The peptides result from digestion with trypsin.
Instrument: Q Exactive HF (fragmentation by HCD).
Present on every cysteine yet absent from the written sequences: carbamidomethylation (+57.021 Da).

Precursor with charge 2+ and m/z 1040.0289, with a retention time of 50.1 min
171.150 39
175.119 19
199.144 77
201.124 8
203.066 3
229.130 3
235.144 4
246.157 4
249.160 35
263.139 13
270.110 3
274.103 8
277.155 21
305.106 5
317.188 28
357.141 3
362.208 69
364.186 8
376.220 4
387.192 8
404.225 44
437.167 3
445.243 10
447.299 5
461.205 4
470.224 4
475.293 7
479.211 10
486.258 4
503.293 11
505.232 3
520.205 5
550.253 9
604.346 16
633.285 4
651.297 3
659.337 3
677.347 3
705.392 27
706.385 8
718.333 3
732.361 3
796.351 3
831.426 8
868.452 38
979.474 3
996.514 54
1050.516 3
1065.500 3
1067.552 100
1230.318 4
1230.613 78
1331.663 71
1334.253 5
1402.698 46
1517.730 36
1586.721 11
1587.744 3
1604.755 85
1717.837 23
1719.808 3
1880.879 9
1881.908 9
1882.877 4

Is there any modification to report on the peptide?
Negative.

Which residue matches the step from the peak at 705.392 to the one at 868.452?
Difference 163.060, in line with tyrosine (Y) (residue mass 163.063).

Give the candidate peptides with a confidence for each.
VVYLSDATYAQYTTVSAAR [99%]

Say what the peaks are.
175.119 y1 | 246.157 y2 | 404.225 y4 | 503.293 y5 | 604.346 y6 | 705.392 y7 | 868.452 y8 | 996.514 y9 | 1067.552 y10 | 1230.613 y11 | 1331.663 y12 | 1402.698 y13 | 1517.730 y14 | 1604.755 y15 | 1717.837 y16 | 199.144 b2 | 362.208 b3 | 475.293 b4 | 677.347 b6 | 229.130 y2-NH3 | 1050.516 y10-NH3 | 1587.744 y15-NH3 | 659.337 b6-H2O | 831.426 b8-H2O | 171.150 a2 | 447.299 a4 | 201.124 LS internal | 203.066 SD internal | 235.144 VY-CO internal | 249.160 YL-CO internal | 263.139 VY internal | 274.103 SDA internal | 277.155 YL internal | 364.186 YLS internal | 376.220 VYL internal | 479.211 YLSD internal

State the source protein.
Probable quinone oxidoreductase (SMACR_01165, A0A8S8ZBI7), residues 93 to 111.